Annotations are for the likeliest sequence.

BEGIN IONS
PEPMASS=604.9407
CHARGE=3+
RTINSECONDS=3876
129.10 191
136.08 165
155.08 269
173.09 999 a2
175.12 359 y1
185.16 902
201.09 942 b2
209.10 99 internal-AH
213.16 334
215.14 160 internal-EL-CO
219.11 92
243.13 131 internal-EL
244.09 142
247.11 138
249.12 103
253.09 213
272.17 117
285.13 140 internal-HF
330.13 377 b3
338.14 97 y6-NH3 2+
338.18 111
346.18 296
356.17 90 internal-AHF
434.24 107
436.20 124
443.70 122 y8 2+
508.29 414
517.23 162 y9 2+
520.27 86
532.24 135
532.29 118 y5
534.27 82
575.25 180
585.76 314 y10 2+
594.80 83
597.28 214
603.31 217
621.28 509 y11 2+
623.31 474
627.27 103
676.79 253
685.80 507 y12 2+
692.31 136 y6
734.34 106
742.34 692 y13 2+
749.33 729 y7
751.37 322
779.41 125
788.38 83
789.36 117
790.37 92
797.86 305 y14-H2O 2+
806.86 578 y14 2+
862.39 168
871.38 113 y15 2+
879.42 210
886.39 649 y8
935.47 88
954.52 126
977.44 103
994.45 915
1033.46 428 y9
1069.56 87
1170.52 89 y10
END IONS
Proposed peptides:
1. AEELEAHFHGC[Carbamidomethyl]GSVNR 99%
PTMs: carbamidomethylation on C11; Backbone bonds with an ion: 12 of 15; Protein match: Polyadenylate-binding protein 2 (PABPN1, Q86U42); Location: 185-200; Species: Homo sapiens; Measured neutral mass: 1811.800 Da

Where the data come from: The sample analysed here came from Homo sapiens. Sample details: strain: K562; treatment: none (nuclear proteome); extract: nuclear extract, FASP digest; method: label-free, UPS2 spike-in. The fragmentation method was HCD.